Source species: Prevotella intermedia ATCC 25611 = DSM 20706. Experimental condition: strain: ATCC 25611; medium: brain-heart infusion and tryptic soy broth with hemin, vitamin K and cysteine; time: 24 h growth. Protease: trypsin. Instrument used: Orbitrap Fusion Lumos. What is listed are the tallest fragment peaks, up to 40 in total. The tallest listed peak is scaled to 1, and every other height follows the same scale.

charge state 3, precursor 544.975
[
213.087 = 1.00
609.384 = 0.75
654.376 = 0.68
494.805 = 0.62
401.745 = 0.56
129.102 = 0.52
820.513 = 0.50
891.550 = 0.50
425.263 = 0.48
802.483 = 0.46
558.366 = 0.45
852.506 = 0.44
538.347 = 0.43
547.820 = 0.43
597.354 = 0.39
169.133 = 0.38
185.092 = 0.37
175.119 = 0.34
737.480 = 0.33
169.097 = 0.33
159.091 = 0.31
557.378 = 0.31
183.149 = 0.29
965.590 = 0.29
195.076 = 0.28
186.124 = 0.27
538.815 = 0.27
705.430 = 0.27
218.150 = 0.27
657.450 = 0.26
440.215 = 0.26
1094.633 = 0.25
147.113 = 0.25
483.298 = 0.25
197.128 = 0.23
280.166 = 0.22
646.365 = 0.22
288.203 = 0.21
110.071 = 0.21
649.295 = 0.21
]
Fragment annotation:
  175.119 y1 +R
  288.203 y2 +L
  425.263 y3 +H
  538.347 y4 +I
  609.384 y5 +A
  737.480 y6 +K
  852.506 y7 +D
  965.590 y8 +L
  483.298 y8++
  1094.633 y9 +E
  547.820 y9++
  597.354 y10++ +V
  654.376 y11++ +N
  213.087 b2 +[+26.0157]-EG
  440.215 b4 +LN
  538.815 y9-H2O++
  195.076 b2-H2O
  185.092 a2
  110.071 immonium H
Leading candidate: [+26.0157]-EGLNVELDKAIHLR (confidence 0.90)
Share of listed intensity explained: 51%; From protein: succinate dehydrogenase (sdhA, A0A0S3UKA6); Location: 568-581; Species: Prevotella intermedia; Observed mass: 1631.903 Da; Residues the ladder does not order: E1-G2